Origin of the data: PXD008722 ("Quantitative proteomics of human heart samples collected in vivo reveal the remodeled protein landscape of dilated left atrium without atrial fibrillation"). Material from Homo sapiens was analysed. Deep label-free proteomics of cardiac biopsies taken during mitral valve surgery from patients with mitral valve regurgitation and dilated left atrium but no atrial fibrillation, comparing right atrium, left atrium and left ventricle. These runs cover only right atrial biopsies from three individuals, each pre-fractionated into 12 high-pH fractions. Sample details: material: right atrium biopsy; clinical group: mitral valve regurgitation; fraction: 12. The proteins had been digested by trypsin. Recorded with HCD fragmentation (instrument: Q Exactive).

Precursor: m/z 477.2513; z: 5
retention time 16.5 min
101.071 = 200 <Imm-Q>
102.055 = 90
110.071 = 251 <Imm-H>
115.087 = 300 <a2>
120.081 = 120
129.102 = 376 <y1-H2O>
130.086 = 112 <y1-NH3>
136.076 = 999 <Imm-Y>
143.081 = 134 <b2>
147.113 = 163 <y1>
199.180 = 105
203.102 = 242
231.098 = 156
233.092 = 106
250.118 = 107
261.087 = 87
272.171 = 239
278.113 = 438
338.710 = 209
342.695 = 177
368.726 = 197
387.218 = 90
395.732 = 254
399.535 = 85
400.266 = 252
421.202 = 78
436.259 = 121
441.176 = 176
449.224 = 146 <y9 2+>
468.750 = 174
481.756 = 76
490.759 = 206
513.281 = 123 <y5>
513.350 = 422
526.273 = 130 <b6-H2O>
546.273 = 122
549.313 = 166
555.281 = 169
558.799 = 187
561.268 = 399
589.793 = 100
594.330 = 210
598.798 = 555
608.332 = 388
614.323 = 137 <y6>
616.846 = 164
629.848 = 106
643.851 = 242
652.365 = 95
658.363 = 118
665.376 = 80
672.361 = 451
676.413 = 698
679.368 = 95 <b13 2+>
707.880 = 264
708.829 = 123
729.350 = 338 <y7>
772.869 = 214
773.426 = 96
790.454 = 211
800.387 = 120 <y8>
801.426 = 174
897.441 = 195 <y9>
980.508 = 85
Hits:
#1 AAGSTRQPIRGYVQPADTGHTAK 0.90
Error: +0.0 ppm; Share of listed intensity explained: 28%; Protein match: Supervillin (SVIL, O95425); Protein's organism: Homo sapiens; Observed mass: 2381.220 Da; Order not shown by the fragments: G3-V13, G19-A22